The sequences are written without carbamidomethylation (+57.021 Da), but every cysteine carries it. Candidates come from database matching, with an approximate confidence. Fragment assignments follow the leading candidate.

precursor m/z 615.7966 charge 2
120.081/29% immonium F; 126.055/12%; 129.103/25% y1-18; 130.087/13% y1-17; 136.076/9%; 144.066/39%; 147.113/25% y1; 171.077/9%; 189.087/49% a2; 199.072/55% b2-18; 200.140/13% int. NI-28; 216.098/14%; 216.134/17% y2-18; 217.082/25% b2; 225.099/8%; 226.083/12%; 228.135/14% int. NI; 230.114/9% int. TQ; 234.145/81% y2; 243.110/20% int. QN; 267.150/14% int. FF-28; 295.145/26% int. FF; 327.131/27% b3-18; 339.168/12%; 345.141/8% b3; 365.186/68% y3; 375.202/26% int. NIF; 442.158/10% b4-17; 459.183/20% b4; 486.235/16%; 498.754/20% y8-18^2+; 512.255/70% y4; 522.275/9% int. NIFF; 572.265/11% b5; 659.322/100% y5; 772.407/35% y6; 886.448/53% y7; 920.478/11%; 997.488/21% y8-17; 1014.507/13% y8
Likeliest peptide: DTQNIFFMSK, 99%
Mods: none
Precursor error: +2.9 ppm
Bonds covered: 8 of 9
Protein: Alpha-1-antichymotrypsin (SERPINA3, P01011)
Position in protein: 407-416
Measured neutral mass: 1229.579 Da
Stretches of unproven order: D1-T2

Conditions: The sample was taken from Homo sapiens. Fragmentation = HCD.